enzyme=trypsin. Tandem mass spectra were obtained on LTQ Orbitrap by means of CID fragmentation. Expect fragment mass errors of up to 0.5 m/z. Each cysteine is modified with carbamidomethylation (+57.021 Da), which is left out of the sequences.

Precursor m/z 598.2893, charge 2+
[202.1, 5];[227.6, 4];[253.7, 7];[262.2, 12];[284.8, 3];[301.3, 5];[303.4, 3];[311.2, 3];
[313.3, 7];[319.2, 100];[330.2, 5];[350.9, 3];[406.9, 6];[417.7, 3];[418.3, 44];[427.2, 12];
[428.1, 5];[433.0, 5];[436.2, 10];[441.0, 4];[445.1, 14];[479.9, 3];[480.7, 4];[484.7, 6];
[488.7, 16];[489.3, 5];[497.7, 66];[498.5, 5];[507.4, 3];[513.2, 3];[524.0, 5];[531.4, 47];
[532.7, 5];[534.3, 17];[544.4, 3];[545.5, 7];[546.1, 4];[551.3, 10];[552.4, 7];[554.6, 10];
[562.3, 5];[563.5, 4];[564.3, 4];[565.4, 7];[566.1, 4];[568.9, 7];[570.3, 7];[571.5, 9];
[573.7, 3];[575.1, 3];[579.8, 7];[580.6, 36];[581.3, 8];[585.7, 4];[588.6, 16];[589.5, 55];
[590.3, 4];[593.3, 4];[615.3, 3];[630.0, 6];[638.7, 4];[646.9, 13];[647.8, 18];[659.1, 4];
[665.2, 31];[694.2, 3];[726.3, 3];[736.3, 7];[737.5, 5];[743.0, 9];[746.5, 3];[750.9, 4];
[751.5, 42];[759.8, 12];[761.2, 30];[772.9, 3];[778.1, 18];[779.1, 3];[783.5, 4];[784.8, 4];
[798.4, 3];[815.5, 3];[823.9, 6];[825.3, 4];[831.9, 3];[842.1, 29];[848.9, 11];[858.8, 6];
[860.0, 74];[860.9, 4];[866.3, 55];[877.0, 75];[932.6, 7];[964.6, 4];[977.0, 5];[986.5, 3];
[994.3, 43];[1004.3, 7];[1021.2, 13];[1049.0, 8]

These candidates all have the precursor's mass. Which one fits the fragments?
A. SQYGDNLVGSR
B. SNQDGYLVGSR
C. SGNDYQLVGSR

Chosen: B (SNQDGYLVGSR).

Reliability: 99%
Peak identities:
- 262.2: y2
- 319.2: y3
- 418.3: y4
- 531.4: y5
- 694.2: y6
- 751.5: y7
- 866.3: y8
- 994.3: y9
- 497.7: y9^2+
- 202.1: b2
- 330.2: b3
- 445.1: b4
- 665.2: b6
- 778.1: b7
- 1021.2: b10
- 513.2: y5-18
- 488.7: y9-18^2+
- 427.2: b4-18
- 761.2: b7-17
- 1004.3: b10-17
- 589.5: parent-18^2+
- 779.1: b7 13C